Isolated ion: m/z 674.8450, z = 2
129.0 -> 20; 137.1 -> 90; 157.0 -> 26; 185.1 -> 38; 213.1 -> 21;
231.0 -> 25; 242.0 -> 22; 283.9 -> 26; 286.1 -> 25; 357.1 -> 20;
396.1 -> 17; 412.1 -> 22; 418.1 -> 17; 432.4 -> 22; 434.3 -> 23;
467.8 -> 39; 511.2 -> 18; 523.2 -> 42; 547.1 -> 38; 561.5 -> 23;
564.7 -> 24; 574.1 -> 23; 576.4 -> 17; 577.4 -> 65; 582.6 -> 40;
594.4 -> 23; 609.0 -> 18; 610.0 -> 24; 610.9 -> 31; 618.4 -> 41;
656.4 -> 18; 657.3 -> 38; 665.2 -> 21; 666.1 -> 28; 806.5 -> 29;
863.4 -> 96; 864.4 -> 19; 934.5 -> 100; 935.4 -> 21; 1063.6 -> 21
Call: LATEAGGSDER[+10.0083]PK[+8.0142]
Posterior probability: 0.99
Modified residues: a heavy SILAC label on R11 and a heavy SILAC label on K13 | Theoretical neutral mass: 1347.6749 Da | Mass error: +0.4 ppm | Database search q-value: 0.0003 | Species: Saccharomyces cerevisiae | Precursor neutral mass: 1347.675 Da
Fragment matches: y3 at 418.1, y4 at 547.1, y7 at 806.5, y8 at 863.4, y8++ at 432.4, y9 at 934.5, y9++ at 467.8, y10 at 1063.6, y11++ at 582.6, y12++ at 618.4, b2 at 185.1, b3 at 286.1, y1-H2O at 137.1, a2 at 157.0, p-H2O++ at 666.1, y8 13C at 864.4, y9 13C at 935.4

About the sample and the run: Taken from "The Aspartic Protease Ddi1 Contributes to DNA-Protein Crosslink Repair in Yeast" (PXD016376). Organism: Saccharomyces cerevisiae. The study asks whether the conserved aspartic protease Ddi1 helps repair DNA-protein crosslinks in budding yeast. Chromatin from yeast lacking WSS1 and DDI1, complemented with either wild-type DDI1 or the protease-dead ddi1-D220A and treated with hydroxyurea, was compared by SILAC proteomics. Recorded for this sample: material: chromatin fraction. Proteins were proteolysed with trypsin. Instrument and fragmentation method: Orbitrap Fusion, HCD. Fragments were measured at unit resolution, so match them within 0.5 m/z.